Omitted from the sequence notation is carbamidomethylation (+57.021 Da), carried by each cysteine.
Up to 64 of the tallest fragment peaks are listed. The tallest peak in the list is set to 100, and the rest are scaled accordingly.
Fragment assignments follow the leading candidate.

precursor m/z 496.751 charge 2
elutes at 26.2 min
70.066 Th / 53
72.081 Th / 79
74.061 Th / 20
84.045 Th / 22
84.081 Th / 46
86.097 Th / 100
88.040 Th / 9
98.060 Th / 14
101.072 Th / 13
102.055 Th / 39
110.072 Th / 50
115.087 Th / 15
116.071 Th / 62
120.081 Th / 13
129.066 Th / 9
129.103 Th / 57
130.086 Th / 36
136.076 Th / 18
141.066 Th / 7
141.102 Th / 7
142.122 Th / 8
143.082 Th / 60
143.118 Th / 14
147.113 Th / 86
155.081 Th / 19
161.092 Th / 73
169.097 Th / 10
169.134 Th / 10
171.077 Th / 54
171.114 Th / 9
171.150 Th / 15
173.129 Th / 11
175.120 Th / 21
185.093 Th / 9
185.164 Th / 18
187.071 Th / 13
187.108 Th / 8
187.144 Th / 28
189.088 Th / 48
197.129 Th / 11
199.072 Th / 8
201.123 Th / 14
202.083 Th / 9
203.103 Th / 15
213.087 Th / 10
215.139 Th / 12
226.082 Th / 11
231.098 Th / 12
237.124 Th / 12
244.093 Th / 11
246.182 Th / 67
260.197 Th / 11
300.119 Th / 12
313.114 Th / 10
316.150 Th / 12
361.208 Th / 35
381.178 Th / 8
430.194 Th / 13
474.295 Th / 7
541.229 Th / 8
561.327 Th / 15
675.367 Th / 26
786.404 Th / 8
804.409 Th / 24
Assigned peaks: 72.081 [imm V] | 74.061 [imm T] | 84.045 [imm E-H2O] | 84.081 [imm K-NH3] | 86.097 [imm L/I] | 88.040 [imm D] | 102.055 [imm E] | 129.103 [y1-H2O] | 130.086 [y1-NH3] | 147.113 [y1] | 161.092 [a2] | 171.077 [b2-H2O] | 173.129 [internal-SI-CO] | 189.088 [b2] | 201.123 [internal-SI] | 202.083 [internal-NS] | 203.103 [internal-TE-CO] | 213.087 [internal-TE-H2O] | 226.082 [internal-EN-H2O] | 231.098 [internal-TE] | 244.093 [internal-EN] | 246.182 [y2] | 300.119 [b3-H2O] | 316.150 [internal-SID] | 361.208 [y3] | 430.194 [internal-NSID] | 474.295 [y4] | 561.327 [y5] | 675.367 [y6] | 786.404 [y7-H2O] | 804.409 [y7]
Rank 1: STENSIDVK
How sure: high
Molecular formula: C40H69N11O18
Monoisotopic mass: 991.4822 Da
Neutral mass: 991.487 Da
Order taken from the database: S1-T2

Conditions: Species listed for the study: Caenorhabditis elegans and Homo sapiens. Enzyme used for proteolysis: trypsin. The fragmentation method was HCD, and the measurements were made on Q Exactive HF.